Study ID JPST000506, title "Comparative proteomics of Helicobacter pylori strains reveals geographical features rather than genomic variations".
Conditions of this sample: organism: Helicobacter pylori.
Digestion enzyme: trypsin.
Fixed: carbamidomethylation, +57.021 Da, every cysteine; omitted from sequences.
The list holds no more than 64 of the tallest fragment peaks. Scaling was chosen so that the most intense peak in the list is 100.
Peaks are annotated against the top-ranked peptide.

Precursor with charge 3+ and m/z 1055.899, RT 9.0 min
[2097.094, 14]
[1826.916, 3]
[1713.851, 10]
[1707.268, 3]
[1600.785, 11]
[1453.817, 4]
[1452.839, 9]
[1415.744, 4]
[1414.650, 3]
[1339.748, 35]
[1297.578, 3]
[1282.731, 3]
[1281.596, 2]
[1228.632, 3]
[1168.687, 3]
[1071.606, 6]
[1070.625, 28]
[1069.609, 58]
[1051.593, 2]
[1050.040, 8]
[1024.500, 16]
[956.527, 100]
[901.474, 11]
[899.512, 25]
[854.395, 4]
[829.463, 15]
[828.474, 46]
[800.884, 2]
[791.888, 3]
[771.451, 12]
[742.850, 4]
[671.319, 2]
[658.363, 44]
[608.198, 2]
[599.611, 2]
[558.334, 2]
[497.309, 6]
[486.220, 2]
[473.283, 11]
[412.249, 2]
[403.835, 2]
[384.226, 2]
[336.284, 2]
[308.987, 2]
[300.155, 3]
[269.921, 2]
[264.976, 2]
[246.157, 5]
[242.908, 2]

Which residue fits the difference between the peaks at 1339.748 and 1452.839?
Gap: 113.091 | Match: leucine or isoleucine (L/I) | Residue mass: 113.084

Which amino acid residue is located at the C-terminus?
R (arginine).

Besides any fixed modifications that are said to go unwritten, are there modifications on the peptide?
Yes, report deamidation on N4.

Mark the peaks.
- y10, 956.527
- y11, 1069.609
- y8, 828.474
- y6, 658.363
- y14, 1339.748
- y9, 899.512
- b21, 2097.094
- y7, 771.451
- b9, 901.474
- b16, 1600.785
- y4, 473.283
- b17, 1713.851
- y15, 1452.839
- y2, 246.157
- b15-NH3++, 742.850
- b3, 300.155
- b14, 1414.650
- y13, 1282.731
- b18, 1826.916
- b16-H2O++, 791.888
- y12, 1168.687
- b16++, 800.884
- internal LGNV, 384.226
- b5, 486.220

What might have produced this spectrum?
1. DALN[+0.9840]ASSLKPSDVDSVILGNVLGAGLGQNIAR: 95%

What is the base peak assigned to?
Ion y10 is the peak at m/z 956.527: the last 10 residues (GAGLGQNIAR), charge 1+.

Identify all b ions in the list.
b3, b5, b9, b14, b16, b17, b18 and b21.

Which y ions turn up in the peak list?
y2, y4, y6, y7, y8, y9, y10, y11, y12, y13, y14 and y15.